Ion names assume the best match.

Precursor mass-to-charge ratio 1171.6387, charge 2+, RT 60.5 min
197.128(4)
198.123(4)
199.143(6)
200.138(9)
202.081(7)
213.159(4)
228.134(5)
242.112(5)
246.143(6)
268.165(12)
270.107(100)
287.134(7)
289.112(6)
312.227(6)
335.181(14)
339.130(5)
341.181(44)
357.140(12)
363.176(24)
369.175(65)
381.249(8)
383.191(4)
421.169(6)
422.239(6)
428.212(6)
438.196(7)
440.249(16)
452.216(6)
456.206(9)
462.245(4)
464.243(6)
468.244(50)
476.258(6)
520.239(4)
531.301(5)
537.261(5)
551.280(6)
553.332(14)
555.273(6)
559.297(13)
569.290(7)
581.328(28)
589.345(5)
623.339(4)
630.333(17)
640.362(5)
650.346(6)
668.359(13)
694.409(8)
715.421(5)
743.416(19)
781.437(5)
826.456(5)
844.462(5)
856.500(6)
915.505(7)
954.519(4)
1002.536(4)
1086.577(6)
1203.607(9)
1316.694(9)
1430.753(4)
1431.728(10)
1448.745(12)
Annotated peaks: 228.134 -> y2-H2O, 246.143 -> y2, 452.216 -> b5-H2O, 551.280 -> b6-H2O, 569.290 -> b6, 640.362 -> a7, 650.346 -> b7-H2O, 668.359 -> b7, 781.437 -> b8, 1086.577 -> y11, 1431.728 -> y15-NH3, 1448.745 -> y15
Possible sequences:
  LSPGDVVIIPAGHPVAITASSNLN (90%)
Precursor mass error: -0.6 ppm
Share of listed intensity explained: 12%
Bonds covered: 6 of 23
Cleavage: one end was not made by the enzyme
Order taken from the database: L1-V6, P10-H13, P14-N22, L23-N24

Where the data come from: Enzyme: trypsin. Fragmentation was carried out by HCD.